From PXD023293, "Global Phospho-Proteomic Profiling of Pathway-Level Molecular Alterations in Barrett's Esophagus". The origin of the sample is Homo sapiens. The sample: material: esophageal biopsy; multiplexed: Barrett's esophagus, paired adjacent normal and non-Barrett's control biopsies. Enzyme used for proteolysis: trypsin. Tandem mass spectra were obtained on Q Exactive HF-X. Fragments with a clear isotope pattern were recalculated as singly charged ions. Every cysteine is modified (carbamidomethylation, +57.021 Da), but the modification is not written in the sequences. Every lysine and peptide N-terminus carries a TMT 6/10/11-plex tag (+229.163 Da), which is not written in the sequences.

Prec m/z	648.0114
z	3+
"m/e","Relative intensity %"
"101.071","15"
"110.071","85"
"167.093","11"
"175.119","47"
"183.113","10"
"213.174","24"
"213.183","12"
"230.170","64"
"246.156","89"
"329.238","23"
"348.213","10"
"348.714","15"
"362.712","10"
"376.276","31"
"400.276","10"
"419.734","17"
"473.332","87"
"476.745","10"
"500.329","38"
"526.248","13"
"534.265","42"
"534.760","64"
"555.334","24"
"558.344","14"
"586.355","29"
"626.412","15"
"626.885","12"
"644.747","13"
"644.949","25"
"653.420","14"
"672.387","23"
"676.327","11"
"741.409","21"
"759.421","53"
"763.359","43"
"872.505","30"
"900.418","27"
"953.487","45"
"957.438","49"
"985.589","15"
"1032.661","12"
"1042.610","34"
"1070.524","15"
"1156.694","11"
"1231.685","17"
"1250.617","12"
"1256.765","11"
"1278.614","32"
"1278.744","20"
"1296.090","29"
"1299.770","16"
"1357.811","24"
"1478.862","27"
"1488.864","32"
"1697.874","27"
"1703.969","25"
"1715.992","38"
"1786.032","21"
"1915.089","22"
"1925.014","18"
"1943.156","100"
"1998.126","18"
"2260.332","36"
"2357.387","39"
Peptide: SIQNSLLGHSSVEDAR
Confidence: almost certain
Modifications: only the fixed ones; Theoretical neutral mass: 1941.0119 Da; Matched intensity: 35%; Backbone bonds with an ion: 10 of 15; Taxon: Homo sapiens; Neutral mass: 1941.012 Da; Residues whose order the peaks leave open: S1-Q3, S11-D14
Fragment assignments: 101.071 -> immonium Q | 110.071 -> immonium H | 175.119 -> y1 | 230.170 -> tag ion | 246.156 -> y2 | 558.344 -> b3 | 672.387 -> b4 | 676.327 -> y6 | 741.409 -> b5-H2O | 759.421 -> b5 | 763.359 -> y7 | 872.505 -> b6 | 900.418 -> y8 | 957.438 -> y9 | 985.589 -> b7 | 1042.610 -> b8 | 1070.524 -> y10